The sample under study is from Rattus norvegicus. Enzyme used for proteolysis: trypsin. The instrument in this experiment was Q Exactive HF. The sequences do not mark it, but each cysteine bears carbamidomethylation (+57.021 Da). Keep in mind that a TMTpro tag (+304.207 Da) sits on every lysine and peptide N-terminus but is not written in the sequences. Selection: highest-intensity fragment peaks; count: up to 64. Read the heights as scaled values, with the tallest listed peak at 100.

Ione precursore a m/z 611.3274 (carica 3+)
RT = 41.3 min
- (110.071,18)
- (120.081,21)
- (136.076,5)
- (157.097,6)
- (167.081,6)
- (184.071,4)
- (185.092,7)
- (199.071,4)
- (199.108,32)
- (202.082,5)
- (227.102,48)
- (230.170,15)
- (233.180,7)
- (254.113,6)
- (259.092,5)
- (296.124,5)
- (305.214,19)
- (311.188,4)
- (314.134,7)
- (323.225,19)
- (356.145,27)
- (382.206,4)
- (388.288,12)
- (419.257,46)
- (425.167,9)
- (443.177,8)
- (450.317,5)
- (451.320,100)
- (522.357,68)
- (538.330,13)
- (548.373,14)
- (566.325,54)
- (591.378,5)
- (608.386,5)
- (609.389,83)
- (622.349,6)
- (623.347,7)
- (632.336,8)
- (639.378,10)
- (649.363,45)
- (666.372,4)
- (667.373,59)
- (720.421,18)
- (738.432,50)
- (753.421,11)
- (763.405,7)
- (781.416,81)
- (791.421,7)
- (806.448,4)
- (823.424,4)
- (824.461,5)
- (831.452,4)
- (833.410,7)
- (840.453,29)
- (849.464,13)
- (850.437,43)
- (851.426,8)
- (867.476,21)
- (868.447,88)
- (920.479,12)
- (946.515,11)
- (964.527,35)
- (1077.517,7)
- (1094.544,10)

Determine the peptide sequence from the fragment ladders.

The 3+ precursor at m/z 611.3274 corresponds to a neutral mass of 1830.960 Da.

y ions: C-terminus first, starting mass water plus a proton (19.018):
y1 451.320: +432.302 = K(+304.21)
y2 522.357: +71.037 = A
y3 609.389: +87.032 = S
y4 738.432: +129.043 = E
y5 867.476: +129.044 = E
y6 964.527: +97.051 = P
Remainder from the last y ion to MH+: 867.44 = a gap, not read here

Beginning at a proton (1.007), read the b ions from the N-terminus:
b1 419.257: +418.250 = N with the terminal +304.21
b2 566.325: +147.068 = F
b3 667.373: +101.048 = T
b4 781.416: +114.043 = N
b5 868.447: +87.031 = S
b7 1094.544: +226.097 = tentatively E + P, order unknown

Matched peptide: NFTNSPEESAK. Calculated mass: 1830.961 Da.

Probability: 0.99
Annotation:
* 120.081 = Imm-F
* 157.097 = int. SP-CO
* 167.081 = int. SP-H2O
* 184.071 = int. NS-H2O
* 185.092 = int. SP
* 199.108 = int. PE-CO
* 202.082 = int. NS
* 227.102 = int. PE
* 259.092 = int. EE
* 296.124 = int. SPE-H2O
* 305.214 = whole tag
* 314.134 = int. SPE
* 356.145 = int. PEE
* 419.257 = b1
* 443.177 = int. SPEE
* 451.320 = y1
* 522.357 = y2
* 538.330 = a2
* 566.325 = b2
* 591.378 = y3-H2O
* 609.389 = y3
* 639.378 = a3
* 649.363 = b3-H2O
* 667.373 = b3
* 720.421 = y4-H2O
* 738.432 = y4
* 753.421 = a4
* 763.405 = b4-H2O
* 781.416 = b4
* 840.453 = a5
* 849.464 = y5-H2O
* 850.437 = b5-H2O
* 851.426 = b5-NH3
* 867.476 = y5
* 868.447 = b5
* 946.515 = y6-H2O
* 964.527 = y6
* 1077.517 = b7-NH3
* 1094.544 = b7